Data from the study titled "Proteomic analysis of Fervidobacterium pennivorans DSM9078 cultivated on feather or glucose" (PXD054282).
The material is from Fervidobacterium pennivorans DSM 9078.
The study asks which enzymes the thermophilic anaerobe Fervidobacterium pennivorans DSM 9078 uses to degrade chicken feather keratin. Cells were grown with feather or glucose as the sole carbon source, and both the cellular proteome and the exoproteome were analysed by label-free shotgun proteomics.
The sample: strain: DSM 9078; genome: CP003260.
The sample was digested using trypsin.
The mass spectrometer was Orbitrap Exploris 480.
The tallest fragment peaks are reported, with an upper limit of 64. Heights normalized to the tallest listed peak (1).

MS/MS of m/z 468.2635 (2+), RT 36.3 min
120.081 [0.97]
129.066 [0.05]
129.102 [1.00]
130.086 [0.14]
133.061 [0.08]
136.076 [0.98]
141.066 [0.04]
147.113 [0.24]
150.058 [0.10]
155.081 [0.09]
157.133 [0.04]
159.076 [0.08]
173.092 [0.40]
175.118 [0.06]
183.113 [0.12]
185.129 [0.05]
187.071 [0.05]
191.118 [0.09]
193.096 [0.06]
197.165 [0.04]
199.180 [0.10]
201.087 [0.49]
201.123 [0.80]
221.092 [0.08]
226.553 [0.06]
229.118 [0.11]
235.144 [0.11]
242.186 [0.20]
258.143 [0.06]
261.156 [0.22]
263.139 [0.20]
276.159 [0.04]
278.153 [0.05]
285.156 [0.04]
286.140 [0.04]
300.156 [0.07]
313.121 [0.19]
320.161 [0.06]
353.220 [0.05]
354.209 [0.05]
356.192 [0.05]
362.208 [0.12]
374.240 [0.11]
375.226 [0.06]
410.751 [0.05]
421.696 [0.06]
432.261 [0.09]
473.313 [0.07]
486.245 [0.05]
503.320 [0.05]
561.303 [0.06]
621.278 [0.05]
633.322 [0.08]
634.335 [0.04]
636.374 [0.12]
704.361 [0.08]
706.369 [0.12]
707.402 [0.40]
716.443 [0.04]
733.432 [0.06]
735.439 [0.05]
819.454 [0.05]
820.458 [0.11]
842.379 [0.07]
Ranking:
1) DLGFKVEK (very high, 99%)
Modifications: none | Formula: C43H70N10O13 | Error: +0.1 ppm | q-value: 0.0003 | Protein: PASTA domain-containing protein (Ferpe_1940, H9UEP6) | Residues: 77-84 | Protein's organism: Fervidobacterium pennivorans | Observed mass: 934.512 Da
Peak annotations: 147.113 is y1; 276.159 is y2; 375.226 is y3; 503.320 is y4; 707.402 is y6; 354.209 is y6++; 410.751 is y7++; 229.118 is b2; 286.140 is b3; 561.303 is b5; 129.102 is y1-H2O; 130.086 is y1-NH3; 201.123 is a2; 258.143 is a3; 432.261 is internal GFKV; 120.081 is immonium F